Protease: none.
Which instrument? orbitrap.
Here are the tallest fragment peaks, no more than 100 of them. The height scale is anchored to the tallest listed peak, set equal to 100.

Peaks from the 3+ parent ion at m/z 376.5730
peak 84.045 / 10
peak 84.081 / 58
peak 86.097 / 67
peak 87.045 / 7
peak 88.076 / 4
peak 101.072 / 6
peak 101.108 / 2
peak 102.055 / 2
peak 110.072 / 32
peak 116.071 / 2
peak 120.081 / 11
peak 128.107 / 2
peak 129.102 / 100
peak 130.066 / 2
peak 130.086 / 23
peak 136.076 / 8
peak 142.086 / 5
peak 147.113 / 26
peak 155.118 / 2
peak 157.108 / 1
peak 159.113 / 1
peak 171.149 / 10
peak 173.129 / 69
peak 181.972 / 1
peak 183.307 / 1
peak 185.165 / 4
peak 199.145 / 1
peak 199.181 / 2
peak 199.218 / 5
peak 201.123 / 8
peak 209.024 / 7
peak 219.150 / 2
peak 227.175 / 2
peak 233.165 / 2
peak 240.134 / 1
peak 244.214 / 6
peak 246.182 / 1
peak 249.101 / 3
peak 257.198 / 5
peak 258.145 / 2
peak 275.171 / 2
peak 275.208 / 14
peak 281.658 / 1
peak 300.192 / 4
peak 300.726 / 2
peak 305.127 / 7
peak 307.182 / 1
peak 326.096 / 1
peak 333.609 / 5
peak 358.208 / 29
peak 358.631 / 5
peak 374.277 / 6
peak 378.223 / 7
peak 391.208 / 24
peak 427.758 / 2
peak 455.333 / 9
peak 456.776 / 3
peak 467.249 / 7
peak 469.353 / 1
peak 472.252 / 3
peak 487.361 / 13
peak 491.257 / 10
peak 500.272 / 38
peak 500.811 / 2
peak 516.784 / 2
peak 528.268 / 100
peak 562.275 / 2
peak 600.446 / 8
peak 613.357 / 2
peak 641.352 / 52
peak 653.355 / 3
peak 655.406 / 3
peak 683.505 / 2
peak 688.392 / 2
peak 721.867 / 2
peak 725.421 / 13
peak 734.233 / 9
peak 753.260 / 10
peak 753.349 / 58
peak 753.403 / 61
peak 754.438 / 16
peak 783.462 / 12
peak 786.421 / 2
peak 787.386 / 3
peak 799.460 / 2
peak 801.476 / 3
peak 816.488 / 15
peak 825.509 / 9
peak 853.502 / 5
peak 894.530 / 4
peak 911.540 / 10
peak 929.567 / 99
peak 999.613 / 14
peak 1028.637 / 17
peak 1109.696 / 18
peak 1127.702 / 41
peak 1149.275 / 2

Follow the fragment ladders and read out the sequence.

Neutral precursor mass: 1126.697 Da, from m/z 376.5730 at charge 3+.

y-ion ladder, read starting at the C-terminus, from H2O plus a proton (19.018):
y1 147.113: +128.095 = K
y2 275.208: +128.095 = K
y3 374.277: +99.069 = V
y4 487.361: +113.084 = L/I
y5 600.446: +113.085 = L/I
Subtracting the last y ion from MH+: 527.26 = a stretch of undetermined residues

b series, N-terminal residue first, counted from a proton (1.007):
b(n) 391.208: +390.201 = a stretch of undetermined residues
b(n) 528.268: +137.060 = H
b(n) 641.352: +113.084 = L/I
b(n) 754.438: +113.086 = L/I
b(n) 853.502: +99.064 = V
From the final b ion to the whole peptide (MH+ minus water): 256.19 = tentatively K + K

Together the steps give {390.201}HLLVKK, with each open stretch written as its mass. L stands for leucine or isoleucine, which have the same mass.

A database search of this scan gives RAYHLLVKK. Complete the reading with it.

RAY weighs 390.202, for the gap of 390.201.
The peptide's calculated mass is 1126.697 Da.

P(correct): 99%
Fragment assignments:
ion	m/z
immonium K-NH3	84.081
immonium L/I	86.097
immonium K	101.108
immonium H	110.072
y1-H2O	129.102
y1-NH3	130.086
immonium Y	136.076
y1	147.113
y2-H2O	257.198
y2	275.208
y5++	300.726
y3	374.277
b3	391.208
y4-H2O	469.353
y4	487.361
a4	500.272
b4	528.268
y5	600.446
a5	613.357
b5	641.352
b6	754.438
a7	825.509
b7	853.502
parent	1127.702